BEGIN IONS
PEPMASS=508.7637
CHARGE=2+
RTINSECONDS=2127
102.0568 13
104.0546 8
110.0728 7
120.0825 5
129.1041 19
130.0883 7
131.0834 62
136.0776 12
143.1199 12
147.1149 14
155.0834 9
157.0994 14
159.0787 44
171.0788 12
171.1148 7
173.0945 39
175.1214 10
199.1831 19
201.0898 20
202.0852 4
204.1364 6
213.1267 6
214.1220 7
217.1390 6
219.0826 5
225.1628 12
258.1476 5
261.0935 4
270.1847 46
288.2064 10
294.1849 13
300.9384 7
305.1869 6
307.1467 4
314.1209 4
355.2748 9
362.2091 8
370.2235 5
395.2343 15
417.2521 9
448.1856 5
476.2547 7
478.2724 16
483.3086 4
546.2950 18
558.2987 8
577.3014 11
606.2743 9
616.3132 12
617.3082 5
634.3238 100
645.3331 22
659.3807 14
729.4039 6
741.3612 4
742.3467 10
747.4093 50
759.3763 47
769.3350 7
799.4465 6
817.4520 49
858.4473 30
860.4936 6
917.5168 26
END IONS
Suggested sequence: SAVNSYTFK (confidence 99%)
Modified residues: none
Molecular formula: C46H69N11O15
Theoretical neutral mass: 1015.4975 Da
Mass error: +15.1 ppm
Bonds covered: 7 of 8
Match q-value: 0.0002
Precursor neutral mass: 1015.513 Da
Matched peaks:
  147.1149 y(1)
  294.1849 y(2)
  395.2343 y(3)
  558.2987 y(4)
  645.3331 y(5)
  759.3763 y(6)
  858.4473 y(7)
  159.0787 b(2)
  258.1476 b(3)
  129.1041 y(1)-H2O
  130.0883 y(1)-NH3
  741.3612 y(6)-H2O
  742.3467 y(6)-NH3
  131.0834 a(2)
  120.0825 imm. F
  136.0776 imm. Y
Apparently also in the isolation window: VGLIGTNGTGK (2+), giving b(2) 157.0994, y(2) 204.1364, b(3) 270.1847, y(3) 305.1869, y(4) 362.2091, y(5) 476.2547, y(6) 577.3014, y(7) 634.3238, y(8) 747.4093, y(9) 860.4936, y(10) 917.5168

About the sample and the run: Sample details: material: bacterial cells; medium: meat simulation medium; time: exponential growth phase. The protease here was trypsin. The measurements used Q Exactive HF-X as the mass spectrometer and HCD for fragmentation.